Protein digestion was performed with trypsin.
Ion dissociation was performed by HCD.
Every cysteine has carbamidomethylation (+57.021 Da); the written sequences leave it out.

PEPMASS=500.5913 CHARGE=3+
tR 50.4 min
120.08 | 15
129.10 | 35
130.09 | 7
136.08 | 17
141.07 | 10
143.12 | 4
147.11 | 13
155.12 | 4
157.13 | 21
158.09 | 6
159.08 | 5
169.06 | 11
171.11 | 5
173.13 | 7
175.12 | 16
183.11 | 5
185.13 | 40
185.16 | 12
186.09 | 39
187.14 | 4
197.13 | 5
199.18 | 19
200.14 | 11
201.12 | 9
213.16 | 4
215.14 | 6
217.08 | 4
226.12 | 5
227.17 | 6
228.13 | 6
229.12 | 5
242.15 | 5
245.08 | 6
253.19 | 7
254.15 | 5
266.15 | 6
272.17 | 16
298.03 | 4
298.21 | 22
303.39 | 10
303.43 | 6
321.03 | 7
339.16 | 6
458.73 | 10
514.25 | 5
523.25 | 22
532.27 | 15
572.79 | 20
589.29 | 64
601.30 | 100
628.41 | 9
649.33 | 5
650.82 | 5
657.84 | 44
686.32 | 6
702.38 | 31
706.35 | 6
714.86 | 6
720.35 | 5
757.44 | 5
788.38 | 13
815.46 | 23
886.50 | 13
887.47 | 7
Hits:
  ANIGVENVEENRR (confident, 99%)
Modifications: none | Monoisotopic mass: 1498.7488 Da | Precursor mass error: +2.2 ppm | Intensity explained: 35% | Bond coverage: 7 of 12 | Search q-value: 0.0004 | From protein: Fructose-bisphosphate aldolase (AWC38_SpisGene17510, A0A2B4RNP2) | Residues: 51-63 | Protein's organism: Stylophora pistillata | Precursor neutral mass: 1498.752 Da | Peptide ends: one end was not made by the enzyme | Stretches of unproven order: N7-R12
Fragment matches:
- 175.12: y1 +R
- 458.73: y7++
- 523.25: y8++ +E
- 572.79: y9++ +V
- 601.30: y10++ +G
- 657.84: y11++ +I
- 714.86: y12++ +N
- 186.09: b2 +AN
- 686.32: y5-NH3
- 514.25: y8-H2O++
- 649.33: y11-NH3++
- 706.35: y12-NH3++
- 169.06: b2-NH3
- 339.16: b4-NH3
- 158.09: a2